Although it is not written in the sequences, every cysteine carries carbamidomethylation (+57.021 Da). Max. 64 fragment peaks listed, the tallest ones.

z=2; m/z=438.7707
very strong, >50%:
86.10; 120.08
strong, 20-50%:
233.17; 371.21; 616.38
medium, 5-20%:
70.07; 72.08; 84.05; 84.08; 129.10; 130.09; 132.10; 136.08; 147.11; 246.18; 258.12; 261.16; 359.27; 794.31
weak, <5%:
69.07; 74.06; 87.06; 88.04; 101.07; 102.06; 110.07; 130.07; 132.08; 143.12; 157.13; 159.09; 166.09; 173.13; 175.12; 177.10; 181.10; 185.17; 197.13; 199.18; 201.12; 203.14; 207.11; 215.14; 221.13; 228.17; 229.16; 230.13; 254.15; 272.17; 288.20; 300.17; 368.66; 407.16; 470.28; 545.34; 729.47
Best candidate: FIAWLVK (0.98)
Molecular formula: C46H69N9O8
Calculated monoisotopic mass: 875.5269 Da
Precursor error: -0.1 ppm
Explained intensity: 79%
Cleavages seen: 6 of 6
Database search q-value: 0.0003
Neutral mass: 875.527 Da
Peak identities: immonium V 72.08, immonium K-NH3 84.08, immonium L/I 86.10, immonium F 120.08, y1-H2O 129.10, y1-NH3 130.09, y1 147.11, immonium W 159.09, y2-H2O 228.17, y2-NH3 229.16, internal AW-CO 230.13, a2 233.17, y2 246.18, internal AW 258.12, b2 261.16, internal WL-CO 272.17, internal WL 300.17, y3 359.27, internal IAW 371.21, internal AWLV 470.28, y4 545.34, y5 616.38, y6 729.47

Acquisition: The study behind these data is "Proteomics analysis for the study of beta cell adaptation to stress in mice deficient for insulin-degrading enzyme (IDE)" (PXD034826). Biological source: Mus musculus. Recorded for this sample: strain: NOD; material: pancreatic islets. Proteolysis was carried out with trypsin. Instrument: timsTOF. Fragments with a clear isotope pattern were recalculated as singly charged ions.